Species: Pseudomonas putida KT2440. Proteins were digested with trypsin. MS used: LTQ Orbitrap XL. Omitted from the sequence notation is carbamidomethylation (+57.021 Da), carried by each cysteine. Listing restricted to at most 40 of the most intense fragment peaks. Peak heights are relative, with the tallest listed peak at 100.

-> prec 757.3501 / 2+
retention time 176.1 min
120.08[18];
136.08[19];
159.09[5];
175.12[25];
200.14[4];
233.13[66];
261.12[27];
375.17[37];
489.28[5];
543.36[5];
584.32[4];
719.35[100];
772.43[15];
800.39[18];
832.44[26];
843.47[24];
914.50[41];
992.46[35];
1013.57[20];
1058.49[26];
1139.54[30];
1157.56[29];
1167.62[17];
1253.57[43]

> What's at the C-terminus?
It is arginine (R).

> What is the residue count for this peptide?
A total of 12 residues.

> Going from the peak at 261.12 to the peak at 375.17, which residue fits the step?
Subtraction gives 114.05, which matches the residue mass of asparagine (N) (114.04).

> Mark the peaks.
120.08 = F immonium, 136.08 = Y immonium, 175.12 = y1, 233.13 = a2, 261.12 = b2, 375.17 = b3, 719.35 = y6, 832.44 = y7, 992.46 = y8, 1139.54 = y9, 1253.57 = y10

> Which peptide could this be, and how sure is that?
  PYNFCLPSLSCR | firm, 99%

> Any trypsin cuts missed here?
No missed sites.

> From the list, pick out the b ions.
b2 and b3.

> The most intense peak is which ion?
m/z 719.35 is identified as y6, representing the last 6 residues (PSLSCR), charge 1+.